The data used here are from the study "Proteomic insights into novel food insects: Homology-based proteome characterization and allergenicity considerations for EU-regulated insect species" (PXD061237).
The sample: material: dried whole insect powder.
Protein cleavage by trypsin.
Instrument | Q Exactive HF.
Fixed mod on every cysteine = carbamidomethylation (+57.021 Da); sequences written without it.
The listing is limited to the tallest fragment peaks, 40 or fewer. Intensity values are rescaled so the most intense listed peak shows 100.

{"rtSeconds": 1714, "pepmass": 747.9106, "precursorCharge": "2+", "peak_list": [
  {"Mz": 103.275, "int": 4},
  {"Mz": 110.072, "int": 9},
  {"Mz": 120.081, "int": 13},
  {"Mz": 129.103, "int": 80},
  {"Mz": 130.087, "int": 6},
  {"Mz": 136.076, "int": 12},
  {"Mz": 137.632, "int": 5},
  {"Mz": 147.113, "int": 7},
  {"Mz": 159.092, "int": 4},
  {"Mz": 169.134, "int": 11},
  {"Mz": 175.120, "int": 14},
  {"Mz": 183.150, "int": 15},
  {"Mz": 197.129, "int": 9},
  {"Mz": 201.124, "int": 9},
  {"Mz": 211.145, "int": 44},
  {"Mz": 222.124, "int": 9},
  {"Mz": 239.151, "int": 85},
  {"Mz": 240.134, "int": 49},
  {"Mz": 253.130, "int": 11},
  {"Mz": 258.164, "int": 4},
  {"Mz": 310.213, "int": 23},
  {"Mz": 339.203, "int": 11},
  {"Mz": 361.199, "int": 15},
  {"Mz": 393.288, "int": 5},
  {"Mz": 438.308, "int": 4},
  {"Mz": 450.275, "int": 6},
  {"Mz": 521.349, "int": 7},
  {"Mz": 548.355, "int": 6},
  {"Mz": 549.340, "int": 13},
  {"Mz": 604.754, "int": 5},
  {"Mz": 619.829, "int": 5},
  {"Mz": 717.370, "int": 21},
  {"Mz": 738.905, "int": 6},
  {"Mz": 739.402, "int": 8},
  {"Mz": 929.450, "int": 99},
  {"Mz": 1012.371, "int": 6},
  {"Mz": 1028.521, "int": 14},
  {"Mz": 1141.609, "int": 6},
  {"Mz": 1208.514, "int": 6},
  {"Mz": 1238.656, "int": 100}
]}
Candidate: QKPLVPDQVEWR
Match confidence: confident
Modifications: none | Monoisotopic mass: 1493.7991 Da | Intensity explained: 73% | From protein: Vitellogenin A (VgA, A0A1L5LBJ0) | Protein positions: 1285-1296 | Observed mass: 1493.807 Da | Order not fixed by the main ion series: Q1-K2, P6-D7, Q8-E10
Fragment matches:
mz,ion
159.092,W immonium
169.134,internal VP-CO
175.120,y1
183.150,internal PL-CO
197.129,internal VP
211.145,internal PL
239.151,b2-H2O
240.134,b2-NH3
310.213,internal PLV
361.199,y2
438.308,internal KPLV
450.275,b4-NH3
548.355,b5-H2O
549.340,b5-NH3
619.829,y10++
717.370,y5
738.905,parent-H2O++
739.402,parent-NH3++
929.450,y7
1028.521,y8
1141.609,y9
1238.656,y10